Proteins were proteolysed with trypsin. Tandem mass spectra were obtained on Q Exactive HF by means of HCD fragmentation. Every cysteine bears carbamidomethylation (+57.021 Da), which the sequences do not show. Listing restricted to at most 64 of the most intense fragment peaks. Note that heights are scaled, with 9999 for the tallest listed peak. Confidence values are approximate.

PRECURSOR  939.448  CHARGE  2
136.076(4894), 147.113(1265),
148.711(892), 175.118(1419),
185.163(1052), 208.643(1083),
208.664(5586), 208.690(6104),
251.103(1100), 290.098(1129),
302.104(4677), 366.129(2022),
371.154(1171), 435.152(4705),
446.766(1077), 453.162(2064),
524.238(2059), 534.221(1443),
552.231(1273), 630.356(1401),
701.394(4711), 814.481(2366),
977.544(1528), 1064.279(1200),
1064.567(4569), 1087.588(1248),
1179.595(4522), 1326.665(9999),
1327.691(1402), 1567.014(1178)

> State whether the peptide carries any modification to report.
No reportable modification.

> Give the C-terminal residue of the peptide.
Lysine, K.

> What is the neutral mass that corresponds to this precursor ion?
1876.881 Da, calculated as (m/z − 1.00728) × 2.

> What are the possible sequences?
YSDSVFDSYIANAQVAK, 99%

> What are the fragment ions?
1326.67: y(12)
136.08: imm(Y)
701.39: y(7)
435.15: b(4)-H2O
1064.57: y(10)
1179.60: y(11)
814.48: y(8)
453.16: b(4)
524.24: a(5)
366.13: b(3)
977.54: y(9)
534.22: b(5)-H2O
630.36: y(6)
552.23: b(5)
147.11: y(1)
290.10: internal SDS
251.10: b(2)